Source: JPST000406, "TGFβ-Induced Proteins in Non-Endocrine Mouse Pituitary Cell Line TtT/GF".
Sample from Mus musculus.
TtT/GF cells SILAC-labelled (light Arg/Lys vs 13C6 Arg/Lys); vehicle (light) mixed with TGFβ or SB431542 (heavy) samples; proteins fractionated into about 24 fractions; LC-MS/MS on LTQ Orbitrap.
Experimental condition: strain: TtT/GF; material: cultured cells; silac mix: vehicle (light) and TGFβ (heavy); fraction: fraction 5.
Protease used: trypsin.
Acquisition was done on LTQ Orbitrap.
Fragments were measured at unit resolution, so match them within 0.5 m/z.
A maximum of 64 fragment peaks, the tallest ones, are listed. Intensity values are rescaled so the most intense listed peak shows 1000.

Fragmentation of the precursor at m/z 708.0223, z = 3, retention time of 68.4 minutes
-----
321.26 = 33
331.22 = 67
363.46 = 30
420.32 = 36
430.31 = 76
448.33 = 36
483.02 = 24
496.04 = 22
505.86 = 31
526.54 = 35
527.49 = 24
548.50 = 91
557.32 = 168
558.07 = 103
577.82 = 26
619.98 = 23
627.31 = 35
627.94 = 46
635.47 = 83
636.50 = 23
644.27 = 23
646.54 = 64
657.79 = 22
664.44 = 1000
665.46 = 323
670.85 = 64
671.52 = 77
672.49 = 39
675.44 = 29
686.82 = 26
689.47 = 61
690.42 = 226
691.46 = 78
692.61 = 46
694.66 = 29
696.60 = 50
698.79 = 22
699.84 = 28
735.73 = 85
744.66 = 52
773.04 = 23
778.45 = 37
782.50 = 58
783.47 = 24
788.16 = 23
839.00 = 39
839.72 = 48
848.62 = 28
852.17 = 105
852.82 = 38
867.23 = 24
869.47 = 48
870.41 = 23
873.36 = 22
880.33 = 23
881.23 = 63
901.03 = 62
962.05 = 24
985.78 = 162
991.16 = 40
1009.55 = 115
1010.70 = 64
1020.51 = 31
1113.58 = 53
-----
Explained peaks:
mz,ion
420.32,y4
548.50,y5
557.32,y10^2
635.47,y6
636.50,y6 M+1
664.44,b7
670.85,b13^2
735.73,b14-H2O^2
782.50,y7
783.47,y7 M+1
852.17,b16^2
869.47,y8
870.41,y8 M+1
962.05,y17^2
985.78,b19^2
1009.55,b10
1010.70,b10 M+1
1113.58,y10
Call: GAALDVHESEPFSFSQGPLK[+6.0201], 0.99
Modified residues: a heavy SILAC label on K20 | Elemental formula: C89[13C]6H142N24O31 | Calculated monoisotopic mass: 2121.0474 Da | Backbone bonds with an ion: 9 of 19 | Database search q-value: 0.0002 | From protein: C-terminal-binding protein 1 (Ctbp1, O88712) | Position in protein: 286-305 | Measured neutral mass: 2121.045 Da | Stretches of unproven order: G1-A3, L4-H7, E8-E10, P11-F12, G17-L19